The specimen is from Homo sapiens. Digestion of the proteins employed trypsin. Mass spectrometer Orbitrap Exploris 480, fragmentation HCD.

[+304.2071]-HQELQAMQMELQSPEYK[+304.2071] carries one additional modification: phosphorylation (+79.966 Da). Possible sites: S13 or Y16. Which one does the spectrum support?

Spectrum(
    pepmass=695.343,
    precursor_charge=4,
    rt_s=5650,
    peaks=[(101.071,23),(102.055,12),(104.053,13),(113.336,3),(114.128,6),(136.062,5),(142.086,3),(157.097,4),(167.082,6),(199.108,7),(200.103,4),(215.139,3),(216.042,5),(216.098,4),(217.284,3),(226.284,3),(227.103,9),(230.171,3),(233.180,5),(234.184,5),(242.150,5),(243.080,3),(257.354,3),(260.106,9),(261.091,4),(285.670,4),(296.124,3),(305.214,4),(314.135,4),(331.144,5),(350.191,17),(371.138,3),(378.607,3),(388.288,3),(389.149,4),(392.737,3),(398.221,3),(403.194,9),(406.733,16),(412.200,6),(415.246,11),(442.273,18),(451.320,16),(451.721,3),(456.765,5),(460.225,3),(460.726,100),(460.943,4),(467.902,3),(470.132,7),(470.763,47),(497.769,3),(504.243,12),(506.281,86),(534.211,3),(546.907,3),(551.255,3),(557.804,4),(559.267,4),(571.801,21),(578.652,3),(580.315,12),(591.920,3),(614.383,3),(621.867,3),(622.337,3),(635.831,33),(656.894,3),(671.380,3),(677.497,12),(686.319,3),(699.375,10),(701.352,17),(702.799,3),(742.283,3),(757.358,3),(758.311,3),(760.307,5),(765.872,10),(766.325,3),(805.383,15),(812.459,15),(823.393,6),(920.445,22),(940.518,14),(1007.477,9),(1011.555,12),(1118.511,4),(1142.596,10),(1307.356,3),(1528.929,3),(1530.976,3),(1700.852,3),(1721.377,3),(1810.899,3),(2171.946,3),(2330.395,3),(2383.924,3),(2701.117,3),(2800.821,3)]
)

Y16 is the site: [+304.2071]-HQELQAMQMELQSPEY[+79.9663]K[+304.2071]. Placement on Y16 fits y4++ at 460.726, y3 at 823.393 and y4 at 920.445; placement on S13 does not.

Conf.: high
Assignments:
451.32  y1 +K[+304.2071]
823.39  y3 +EY[+79.9663]
412.20  y3++
920.45  y4 +P
460.73  y4++
1007.48  y5 +S
504.24  y5++
442.27  b1 +[+304.2071]-H
285.67  b2++ +Q
699.38  b3 +E
350.19  b3++
812.46  b4 +L
406.73  b4++
940.52  b5 +Q
470.76  b5++
1011.56  b6 +A
506.28  b6++
1142.60  b7 +M
571.80  b7++
635.83  b8++ +Q
701.35  b9++ +M
765.87  b10++ +E
805.38  y3-H2O
403.19  y3-H2O++
451.72  y4-H2O++
1118.51  y6-NH3
559.27  y6-H2O++
398.22  b4-NH3++
497.77  b6-NH3++
757.36  b10-NH3++
671.38  a3
199.11  int. PE-CO
200.10  int. QA
216.10  int. QS
227.10  int. PE
242.15  int. LQ
243.08  int. ME-H2O
260.11  int. MQ
261.09  int. ME
296.12  int. SPE-H2O
314.14  int. SPE
331.14  int. QAM
371.14  int. QME-H2O
389.15  int. QME
470.13  int. PEY[+79.9663]
101.07  immonium Q
102.06  immonium E
104.05  immonium M
216.04  immonium Y(ph)
305.21  tag ion